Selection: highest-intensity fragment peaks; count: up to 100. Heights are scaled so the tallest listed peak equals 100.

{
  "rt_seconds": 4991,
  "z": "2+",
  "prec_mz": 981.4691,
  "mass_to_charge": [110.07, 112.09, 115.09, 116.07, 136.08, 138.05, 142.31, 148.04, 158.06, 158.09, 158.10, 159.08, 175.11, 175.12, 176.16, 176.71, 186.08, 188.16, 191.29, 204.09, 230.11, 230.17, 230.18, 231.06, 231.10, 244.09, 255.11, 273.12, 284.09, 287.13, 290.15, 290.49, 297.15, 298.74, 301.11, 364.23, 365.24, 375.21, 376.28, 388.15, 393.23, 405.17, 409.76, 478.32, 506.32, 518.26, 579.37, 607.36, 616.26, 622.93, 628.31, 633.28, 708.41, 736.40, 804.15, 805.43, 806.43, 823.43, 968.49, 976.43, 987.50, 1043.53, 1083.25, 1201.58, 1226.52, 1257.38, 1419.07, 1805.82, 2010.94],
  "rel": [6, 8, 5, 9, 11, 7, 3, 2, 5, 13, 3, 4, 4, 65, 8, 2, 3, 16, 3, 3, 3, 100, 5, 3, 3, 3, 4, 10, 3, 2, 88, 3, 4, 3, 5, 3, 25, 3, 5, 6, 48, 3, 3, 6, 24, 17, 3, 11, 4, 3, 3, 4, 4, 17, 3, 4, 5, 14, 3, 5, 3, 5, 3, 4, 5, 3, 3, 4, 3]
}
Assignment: (tmt)-YLTESYGTGQDIDDR (confidence 0.99)
Intensity explained: 78%; Cleavages seen: 13 of 14
Fragment matches: 230.17 [intact tag] | 290.15 [y2] | 175.12 [y1] | 393.23 [b1] | 365.24 [a1] | 506.32 [b2] | 736.40 [b4] | 518.26 [y4] | 823.43 [b5] | 158.09 [y1-NH3] | 607.36 [b3] | 136.08 [imm. Y] | 273.12 [y2-NH3] | 112.09 [imm. R-NH3] | 388.15 [y3-NH3] | 478.32 [a2] | 976.43 [y9] | 1043.53 [b7] | 1226.52 [y11] | 301.11 [int GQD] | 1201.58 [b9] | 805.43 [b5-H2O] | 616.26 [y5-NH3] | 633.28 [y5] | 159.08 [int GT] | 708.41 [a4] | 231.10 [int TE] | 405.17 [y3] | 231.06 [int DD] | 579.37 [a3] | 968.49 [b6-H2O] | 244.09 [int QD] | 287.13 [int TGQ]

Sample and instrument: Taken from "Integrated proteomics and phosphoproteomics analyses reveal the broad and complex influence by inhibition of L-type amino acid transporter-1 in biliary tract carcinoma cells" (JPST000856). The specimen is from Homo sapiens. Experimental condition: strain: KKU-100; material: biliary tract cancer cells; extract: whole proteome. The enzyme used for digestion was trypsin. Recorded on Q Exactive.